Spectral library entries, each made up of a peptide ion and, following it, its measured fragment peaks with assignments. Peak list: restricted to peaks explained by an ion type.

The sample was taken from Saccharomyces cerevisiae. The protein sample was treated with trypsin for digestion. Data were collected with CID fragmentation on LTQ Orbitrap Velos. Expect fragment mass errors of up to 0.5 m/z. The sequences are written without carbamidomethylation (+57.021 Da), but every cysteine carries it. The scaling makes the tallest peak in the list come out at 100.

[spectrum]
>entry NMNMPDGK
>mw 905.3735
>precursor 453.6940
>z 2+
661.36,100 [y6]|416.29,40 [y4]
547.31,31 [y5]|246.11,25 [b2]
218.06,18 [a2]|396.70,16 [y7^2]
491.15,16 [b4]|204.09,10 [y2]
417.42,9 [y4 M+1]|360.23,9 [b3]
662.44,8 [y6 M+1]|398.23,7 [y4-18]
343.20,7 [b3-17]|229.06,7 [b2-17]
703.35,4 [b6]
Assignment confidence: 0.99

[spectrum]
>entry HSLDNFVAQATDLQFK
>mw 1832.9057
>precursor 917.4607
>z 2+
1021.61,100 [y9]|1120.58,47 [y10]
813.43,42 [b7]|822.47,38 [y7]
535.30,32 [y4]|1022.56,32 [y9 M+1]
1299.55,29 [b12]|1012.51,27 [b9]
1609.91,26 [y14]|933.46,24 [y8-17]
751.39,22 [y6]|714.30,22 [b6]
884.36,22 [b8]|1610.90,22 [y14 M+1]
1267.66,22 [y11]|796.35,21 [b7-17]
1121.58,20 [y10 M+1]|1381.73,20 [y12]
795.46,20 [b7-18]|1083.53,20 [b10]
823.41,19 [y7 M+1]|950.47,18 [y8]
1300.60,18 [b12 M+1]|1540.80,17 [b14]
697.36,17 [b6-17]|650.32,16 [y5]
1412.68,15 [b13]|1541.77,15 [b14 M+1]
814.42,14 [b7 M+1]|696.33,12 [b6-18]
1281.68,12 [b12-18]|1496.81,12 [y13]
1013.54,12 [b9 M+1]|453.26,12 [b4]
1696.92,12 [y15]|1382.70,11 [y12 M+1]
994.56,11 [b9-18]|1184.60,10 [b11]
567.25,10 [b5]|686.33,9 [a6]
885.46,9 [b8 M+1]|934.46,9 [y8-17 M+1]
1084.42,9 [b10 M+1]|1497.69,9 [y13 M+1]
550.31,8 [b5-17]|405.22,8 [y3-17]
1166.62,8 [b11-18]|715.42,7 [b6 M+1]
1697.82,7 [y15 M+1]
Assignment confidence: 0.99

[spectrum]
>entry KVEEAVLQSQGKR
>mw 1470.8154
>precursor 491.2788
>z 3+
672.63,100 [y12^2]|623.07,81 [y11^2]
575.41,47 [y5]|656.45,33 [b6]
703.46,27 [y6]|558.54,25 [y10^2]
360.31,17 [y3]|576.45,15 [y5 M+1]
458.57,15 [y8^2]|408.96,12 [y7^2]
816.54,11 [y7]|657.47,11 [b6 M+1]
769.54,9 [b7]|376.36,9 [b7-18^2]
686.43,8 [y6-17]|540.35,8 [b5-17]
175.09,8 [y1]|704.50,7 [y6 M+1]
352.34,6 [y6^2]|549.44,6 [y10-18^2]
Assignment confidence: 0.99

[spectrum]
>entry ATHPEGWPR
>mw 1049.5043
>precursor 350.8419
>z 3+
272.20,100 [y2]|490.40,82 [y8^2]
390.30,66 [b7^2]|371.33,53 [y6^2]
439.89,32 [y7^2]|381.31,19 [b7-18^2]
310.28,18 [b3]|593.36,12 [b6]
515.39,11 [y4]|536.31,8 [b5]
458.42,8 [y3]|741.44,8 [y6]
268.68,7 [b5^2]|292.19,7 [b3-18]
175.07,6 [y1]
Assignment confidence: 0.99

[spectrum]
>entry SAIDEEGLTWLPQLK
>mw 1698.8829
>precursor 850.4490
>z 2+
485.33,100 [y4]|1215.61,66 [b11]
784.54,50 [y6]|598.42,42 [y5]
885.56,41 [y7]|1197.66,39 [b11-18]
1055.73,27 [y9]|1084.53,22 [b10-18]
916.53,17 [b9]|797.46,17 [b8-18]
1102.68,15 [b10]|1184.77,14 [y10]
787.50,11 [a8]|898.54,10 [b9-18]
1216.62,9 [b11 M+1]|998.57,9 [y8]
886.64,9 [y7 M+1]
Assignment confidence: 0.99

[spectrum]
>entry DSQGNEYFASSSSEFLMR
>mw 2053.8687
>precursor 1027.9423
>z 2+
1114.61,100 [y10]|1043.56,99 [y9]
1261.66,70 [y11]|956.56,54 [y8]
1115.59,48 [y10 M+1]|1044.58,41 [y9 M+1]
1262.67,41 [y11 M+1]|1424.73,35 [y12]
869.48,34 [y7]|957.54,27 [y8 M+1]
782.49,27 [y6]|1425.74,26 [y12 M+1]
566.38,21 [y4]|924.49,17 [b8-17]
783.51,16 [y6 M+1]|995.47,15 [b9-17]
941.50,13 [b8]|777.33,13 [b7-17]
870.48,13 [y7 M+1]|927.10,13 [y16^2]
794.42,11 [b7]|996.60,11 [b9-17 M+1]
419.25,10 [y3]|994.51,10 [b9-18]
631.30,10 [b6]|614.34,9 [b6-17]
1099.51,9 [b10]|923.48,9 [b8-18]
695.43,9 [y5]|942.47,8 [b8 M+1]
1553.87,8 [y13]|1724.90,7 [y15]
1243.61,7 [y11-18]|1082.52,7 [b10-17]
1554.87,7 [y13 M+1]|925.43,6 [b8-17 M+1]
1725.88,6 [y15 M+1]|567.37,6 [y4 M+1]
1081.64,6 [b10-18]|776.42,6 [b7-18]
613.40,5 [b6-18]|765.53,5 [y6-17]
1100.50,5 [b10 M+1]|696.41,5 [y5 M+1]
Assignment confidence: 0.99